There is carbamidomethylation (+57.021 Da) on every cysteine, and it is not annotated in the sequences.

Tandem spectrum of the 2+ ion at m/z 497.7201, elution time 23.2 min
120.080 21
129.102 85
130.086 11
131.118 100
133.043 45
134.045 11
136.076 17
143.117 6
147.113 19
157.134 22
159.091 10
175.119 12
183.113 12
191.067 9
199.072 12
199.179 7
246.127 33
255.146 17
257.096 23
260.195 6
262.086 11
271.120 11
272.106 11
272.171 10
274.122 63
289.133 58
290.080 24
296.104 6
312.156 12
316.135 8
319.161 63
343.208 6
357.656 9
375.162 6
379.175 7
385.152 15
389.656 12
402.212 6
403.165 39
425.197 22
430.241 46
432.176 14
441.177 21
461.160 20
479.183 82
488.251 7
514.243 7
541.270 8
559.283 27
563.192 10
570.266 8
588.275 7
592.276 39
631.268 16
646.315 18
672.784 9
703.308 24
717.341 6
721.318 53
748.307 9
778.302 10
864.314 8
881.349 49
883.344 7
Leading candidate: LCELCKGD
Conf.: very strong
Other candidates: none
Monoisotopic mass: 993.4260 Da
Precursor mass error: -0.3 ppm
Intensity explained: 35%
Cleavages seen: 6 of 7
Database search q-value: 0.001
Observed mass: 993.426 Da
Stretches of unproven order: L4-C5
Peaks accounted for: [(133.043, "immonium C(cam)"), (134.045, "y1"), (191.067, "y2"), (246.127, "a2"), (274.122, "b2"), (319.161, "y3"), (385.152, "b3-18"), (403.165, "b3"), (432.176, "y7-18(2+)"), (441.177, "y7(2+)"), (563.192, "int CELC"), (592.276, "y5"), (703.308, "y6-18"), (721.318, "y6"), (881.349, "y7")]

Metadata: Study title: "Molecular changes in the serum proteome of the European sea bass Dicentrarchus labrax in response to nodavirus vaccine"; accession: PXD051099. Source organism: Dicentrarchus labrax. The sample: material: blood serum. The protein sample was treated with trypsin for digestion. Analysis was carried out on Orbitrap Exploris 480.